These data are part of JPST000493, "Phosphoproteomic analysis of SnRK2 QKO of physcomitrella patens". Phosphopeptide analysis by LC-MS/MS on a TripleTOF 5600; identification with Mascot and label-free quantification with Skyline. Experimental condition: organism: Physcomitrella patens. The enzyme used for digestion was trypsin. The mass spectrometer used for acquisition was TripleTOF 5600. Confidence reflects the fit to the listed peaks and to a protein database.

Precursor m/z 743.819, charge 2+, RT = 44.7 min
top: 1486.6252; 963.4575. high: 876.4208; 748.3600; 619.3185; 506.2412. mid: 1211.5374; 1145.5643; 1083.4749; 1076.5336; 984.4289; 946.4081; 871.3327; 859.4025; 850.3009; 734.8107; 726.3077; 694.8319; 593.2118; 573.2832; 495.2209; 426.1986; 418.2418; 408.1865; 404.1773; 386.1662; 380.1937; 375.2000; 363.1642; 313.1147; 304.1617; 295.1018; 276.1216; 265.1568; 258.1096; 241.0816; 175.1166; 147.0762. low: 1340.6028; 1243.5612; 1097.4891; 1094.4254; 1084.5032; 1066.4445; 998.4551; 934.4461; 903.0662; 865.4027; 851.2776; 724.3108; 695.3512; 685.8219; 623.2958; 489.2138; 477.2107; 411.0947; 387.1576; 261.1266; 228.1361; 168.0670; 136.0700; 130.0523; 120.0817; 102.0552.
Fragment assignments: 175.12 y1 | 304.16 y2 | 375.20 y3 | 506.24 y4 | 619.32 y5 | 748.36 y6 | 876.42 y7 | 963.46 y8 | 1076.53 y9 | 1243.56 y10 | 411.09 b3 | 489.21 y4-NH3 | 859.40 y7-NH3 | 1145.56 y10-H3PO4 | 573.28 y10-H3PO4^2 | 313.11 b3-H3PO4 | 426.20 b4-H3PO4 | 850.30 b7-H2O | 851.28 b7-NH3 | 1094.43 b9-H2O | 102.06 a1 | 694.83 precursor-H3PO4^2 | 734.81 precursor-H2O^2 | 1486.63 precursor | 258.11 internal-QE
Best candidate: ENS[Phospho]LSQELMAER [0.99]
Mods: phosphorylation on S3
Intensity explained: 65%
Bond coverage: 10 of 11
Observed mass: 1485.623 Da
Order taken from the database: E1-N2